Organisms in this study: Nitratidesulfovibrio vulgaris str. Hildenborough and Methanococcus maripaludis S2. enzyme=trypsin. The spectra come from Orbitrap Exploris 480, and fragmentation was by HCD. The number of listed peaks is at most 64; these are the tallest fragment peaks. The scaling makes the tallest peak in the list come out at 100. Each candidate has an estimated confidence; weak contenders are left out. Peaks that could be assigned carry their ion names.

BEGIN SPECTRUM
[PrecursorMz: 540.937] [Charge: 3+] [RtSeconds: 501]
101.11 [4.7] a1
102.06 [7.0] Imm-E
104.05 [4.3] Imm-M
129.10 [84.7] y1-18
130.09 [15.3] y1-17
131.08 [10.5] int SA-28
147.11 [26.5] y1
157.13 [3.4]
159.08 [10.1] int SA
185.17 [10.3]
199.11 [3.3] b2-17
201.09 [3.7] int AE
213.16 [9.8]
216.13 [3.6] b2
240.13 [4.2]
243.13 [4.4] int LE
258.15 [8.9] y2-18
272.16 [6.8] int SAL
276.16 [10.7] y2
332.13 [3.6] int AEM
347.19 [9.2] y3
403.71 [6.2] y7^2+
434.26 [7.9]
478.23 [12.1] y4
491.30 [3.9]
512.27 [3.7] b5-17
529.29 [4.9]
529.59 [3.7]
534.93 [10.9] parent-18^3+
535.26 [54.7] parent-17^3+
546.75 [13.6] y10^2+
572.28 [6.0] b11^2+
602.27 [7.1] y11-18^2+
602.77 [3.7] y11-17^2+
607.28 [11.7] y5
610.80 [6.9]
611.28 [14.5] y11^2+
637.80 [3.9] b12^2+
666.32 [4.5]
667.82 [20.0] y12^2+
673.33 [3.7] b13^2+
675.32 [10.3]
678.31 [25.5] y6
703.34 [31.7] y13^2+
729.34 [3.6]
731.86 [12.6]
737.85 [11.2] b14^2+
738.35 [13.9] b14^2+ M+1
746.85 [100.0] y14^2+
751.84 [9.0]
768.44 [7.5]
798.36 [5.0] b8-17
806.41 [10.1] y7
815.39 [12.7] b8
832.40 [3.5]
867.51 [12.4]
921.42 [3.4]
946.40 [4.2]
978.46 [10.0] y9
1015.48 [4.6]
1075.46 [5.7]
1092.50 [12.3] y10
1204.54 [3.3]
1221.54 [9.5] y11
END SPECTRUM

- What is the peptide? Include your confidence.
    KSALENGDKAEMAEK (99%)

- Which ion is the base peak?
  The peak at m/z 746.85 is y14^2+: the last 14 residues (SALENGDKAEMAEK), charge 2+.

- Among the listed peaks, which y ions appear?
  y1, y2, y3, y4, y5, y6, y7, y9, y10, y11, y12, y13 and y14.

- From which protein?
  CRM domain-containing protein (MMP0155, Q6M0W3, Methanococcus maripaludis), residues 58 to 72.

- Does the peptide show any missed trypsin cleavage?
  2 left uncut: after K1 and K9.